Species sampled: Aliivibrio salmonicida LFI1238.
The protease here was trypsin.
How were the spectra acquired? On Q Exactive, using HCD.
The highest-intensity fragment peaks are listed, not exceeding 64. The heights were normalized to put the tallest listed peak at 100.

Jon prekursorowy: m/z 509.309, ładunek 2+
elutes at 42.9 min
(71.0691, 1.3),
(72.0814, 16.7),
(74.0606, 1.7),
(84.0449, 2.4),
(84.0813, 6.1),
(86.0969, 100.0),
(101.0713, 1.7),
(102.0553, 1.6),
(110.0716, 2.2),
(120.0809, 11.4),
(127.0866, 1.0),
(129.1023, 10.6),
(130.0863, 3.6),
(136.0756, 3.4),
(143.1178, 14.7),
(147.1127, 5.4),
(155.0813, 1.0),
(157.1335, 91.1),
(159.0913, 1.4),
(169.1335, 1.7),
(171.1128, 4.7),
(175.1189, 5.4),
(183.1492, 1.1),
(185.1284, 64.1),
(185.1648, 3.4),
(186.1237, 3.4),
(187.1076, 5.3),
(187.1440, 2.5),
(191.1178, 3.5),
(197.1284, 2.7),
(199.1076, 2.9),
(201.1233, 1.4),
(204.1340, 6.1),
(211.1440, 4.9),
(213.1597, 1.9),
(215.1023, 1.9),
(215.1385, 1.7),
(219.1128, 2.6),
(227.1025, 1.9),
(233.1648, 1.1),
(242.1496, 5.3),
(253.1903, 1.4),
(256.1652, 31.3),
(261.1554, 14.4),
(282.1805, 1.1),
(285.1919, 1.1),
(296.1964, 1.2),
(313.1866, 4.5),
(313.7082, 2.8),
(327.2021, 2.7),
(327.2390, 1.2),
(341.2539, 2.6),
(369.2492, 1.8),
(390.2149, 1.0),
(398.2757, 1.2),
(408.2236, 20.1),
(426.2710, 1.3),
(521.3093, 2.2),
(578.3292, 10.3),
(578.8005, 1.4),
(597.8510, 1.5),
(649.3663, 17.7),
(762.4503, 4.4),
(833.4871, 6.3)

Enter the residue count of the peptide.
The peptide is 11 residues long.

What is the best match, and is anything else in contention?
ALAIAGIFGGK (very strong)

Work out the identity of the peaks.
86.0969 [L/I immonium], 157.1335 [a2], 185.1284 [b2], 256.1652 [b3], 408.2236 [y4], 649.3663 [y7], 143.1178 [GI-CO internal], 261.1554 [y3], 120.0809 [F immonium], 129.1023 [y1-H2O], 578.3292 [y6], 833.4871 [y9], 84.0813 [K-NH3 immonium], 204.1340 [y2], 147.1127 [y1], 242.1496 [IAG internal], 187.1076 [y2-NH3], 171.1128 [GI internal], 313.1866 [AIAG internal], 762.4503 [y8], 130.0863 [y1-NH3], 186.1237 [y2-H2O], 341.2539 [a4], 521.3093 [y5], 369.2492 [b4], 390.2149 [y4-H2O]

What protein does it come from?
Phenylalanine--tRNA ligase beta subunit (pheT, B6EN07), residues 310 to 320.